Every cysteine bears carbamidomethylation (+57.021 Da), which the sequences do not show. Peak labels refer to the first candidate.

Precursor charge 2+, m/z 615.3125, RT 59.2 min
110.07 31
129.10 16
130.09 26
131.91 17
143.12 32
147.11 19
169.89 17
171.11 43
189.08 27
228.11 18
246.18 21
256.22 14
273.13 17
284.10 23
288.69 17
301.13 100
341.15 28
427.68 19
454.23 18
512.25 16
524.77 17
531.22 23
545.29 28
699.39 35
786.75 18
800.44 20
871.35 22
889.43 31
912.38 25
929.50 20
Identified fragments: 301.13 b(2) | 699.39 y(6) | 110.07 immonium H | 341.15 internal PQD | 130.09 y(1)-NH3 | 531.22 b(4) | 871.35 b(7) | 246.18 y(2) | 800.44 y(7) | 929.50 y(8) | 147.11 y(1) | 427.68 b(7)-NH3²⁺ | 454.23 internal PQDI | 524.77 y(9)-H2O²⁺ | 273.13 a(2) | 129.10 y(1)-H2O
Best match: YHETPQDIVK (prob. 99%)
Modified residues: none | Chemical formula: C55H84N14O18 | Mass error: +1.3 ppm | Share of listed intensity explained: 57% | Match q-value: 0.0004 | Precursor neutral mass: 1228.610 Da

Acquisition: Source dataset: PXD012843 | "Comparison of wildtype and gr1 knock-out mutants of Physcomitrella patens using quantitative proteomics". Organism of origin: Physcomitrium patens. Sample details: material: protonema; treatment: low light; mixed genotypes: wild type background (plastid roGFP2 sensor line) and gr1 knockout. The digesting enzyme was trypsin. Measured on Q Exactive (HCD).